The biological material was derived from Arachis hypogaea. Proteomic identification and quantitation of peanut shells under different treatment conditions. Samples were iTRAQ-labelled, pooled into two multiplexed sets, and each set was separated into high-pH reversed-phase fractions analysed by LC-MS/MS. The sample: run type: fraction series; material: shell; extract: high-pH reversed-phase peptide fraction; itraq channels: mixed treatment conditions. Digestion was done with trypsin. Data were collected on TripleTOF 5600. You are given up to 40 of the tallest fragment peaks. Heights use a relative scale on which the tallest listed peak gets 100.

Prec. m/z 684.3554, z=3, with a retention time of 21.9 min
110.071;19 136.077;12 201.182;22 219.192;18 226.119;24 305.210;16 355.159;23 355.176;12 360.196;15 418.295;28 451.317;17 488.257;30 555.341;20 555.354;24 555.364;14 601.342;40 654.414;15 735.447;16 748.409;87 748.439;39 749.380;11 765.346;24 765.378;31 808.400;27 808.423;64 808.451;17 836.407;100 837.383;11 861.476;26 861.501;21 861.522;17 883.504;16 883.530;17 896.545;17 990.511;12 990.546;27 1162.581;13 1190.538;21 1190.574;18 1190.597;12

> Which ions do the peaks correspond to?
136.08 Y immonium; 355.16 int PQE; 360.20 y3; 488.26 y4; 601.34 y5; 748.41 y6; 765.38 b6; 836.41 b7; 861.50 y7; 990.55 y8; 1190.57 b10

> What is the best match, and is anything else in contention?
RPFYSNAPQEIFIQQGR (prob. 99%)

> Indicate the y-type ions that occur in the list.
y3, y4, y5, y6, y7 and y8.